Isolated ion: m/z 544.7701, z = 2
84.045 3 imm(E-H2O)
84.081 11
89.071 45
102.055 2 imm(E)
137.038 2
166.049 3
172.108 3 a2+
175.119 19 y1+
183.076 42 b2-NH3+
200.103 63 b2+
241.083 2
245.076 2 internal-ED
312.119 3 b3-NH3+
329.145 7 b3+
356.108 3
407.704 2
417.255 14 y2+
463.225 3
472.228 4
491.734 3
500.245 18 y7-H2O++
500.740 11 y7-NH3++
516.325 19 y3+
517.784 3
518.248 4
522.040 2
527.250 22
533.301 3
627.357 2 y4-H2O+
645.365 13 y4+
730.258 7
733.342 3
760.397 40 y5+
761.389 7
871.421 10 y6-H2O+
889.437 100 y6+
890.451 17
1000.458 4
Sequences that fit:
1) AQEDEVK(+114.04)R - secure
Chemical formula: C43H73N15O18; Mass error: -0.1 ppm; Share of listed intensity explained: 71%; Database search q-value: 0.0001; Neutral mass: 1087.526 Da

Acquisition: Sample: Mus musculus. Sample details: material: macrophages; treatment: vehicle (PBS); extract: K-ε-GG ubiquitin remnant peptide enrichment. The proteins had been digested by trypsin. MS2 spectra: HCD, acquired on Q Exactive.